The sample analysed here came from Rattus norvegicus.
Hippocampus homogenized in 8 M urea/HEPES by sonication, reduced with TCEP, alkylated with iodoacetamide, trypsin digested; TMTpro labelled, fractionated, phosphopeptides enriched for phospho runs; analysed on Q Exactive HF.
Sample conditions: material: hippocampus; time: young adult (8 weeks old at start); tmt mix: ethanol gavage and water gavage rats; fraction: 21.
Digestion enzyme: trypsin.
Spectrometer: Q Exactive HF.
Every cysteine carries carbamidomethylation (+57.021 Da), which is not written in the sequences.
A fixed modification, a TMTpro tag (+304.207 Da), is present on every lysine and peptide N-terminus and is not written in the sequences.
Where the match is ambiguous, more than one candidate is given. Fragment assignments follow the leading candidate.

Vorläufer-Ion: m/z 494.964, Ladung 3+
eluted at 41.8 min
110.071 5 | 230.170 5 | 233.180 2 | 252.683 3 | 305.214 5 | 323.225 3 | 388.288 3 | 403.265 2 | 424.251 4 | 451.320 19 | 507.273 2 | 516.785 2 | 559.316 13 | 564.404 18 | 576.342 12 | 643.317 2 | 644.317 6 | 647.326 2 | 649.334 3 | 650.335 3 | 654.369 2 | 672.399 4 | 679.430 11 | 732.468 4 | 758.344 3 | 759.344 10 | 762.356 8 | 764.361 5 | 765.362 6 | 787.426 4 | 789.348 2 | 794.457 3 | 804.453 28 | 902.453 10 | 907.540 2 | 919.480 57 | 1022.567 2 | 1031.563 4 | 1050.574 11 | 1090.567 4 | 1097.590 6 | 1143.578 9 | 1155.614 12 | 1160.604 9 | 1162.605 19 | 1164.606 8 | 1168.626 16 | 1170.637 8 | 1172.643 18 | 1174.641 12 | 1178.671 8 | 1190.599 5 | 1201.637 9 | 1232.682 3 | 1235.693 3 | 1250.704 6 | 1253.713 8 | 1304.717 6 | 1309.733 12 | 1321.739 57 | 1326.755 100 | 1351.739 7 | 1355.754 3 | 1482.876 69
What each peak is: {"precursor": 1482.876, "b5": 919.480, "b4": 804.453, "y1": 451.320, "y2": 564.404, "b2-NH3": 559.316, "b2": 576.342, "y3": 679.430, "b5-NH3": 902.453, "intact tag": 305.214, "b3-NH3": 672.399, "b4-NH3": 787.426, "y4": 794.457, "y6": 1022.567, "b6(2+)": 516.785, "y5": 907.540}
Proposed peptide: RDLDDLK (99%)
Modifications: only the fixed ones
Measured neutral mass: 1481.870 Da
Order not fixed by the main ion series: none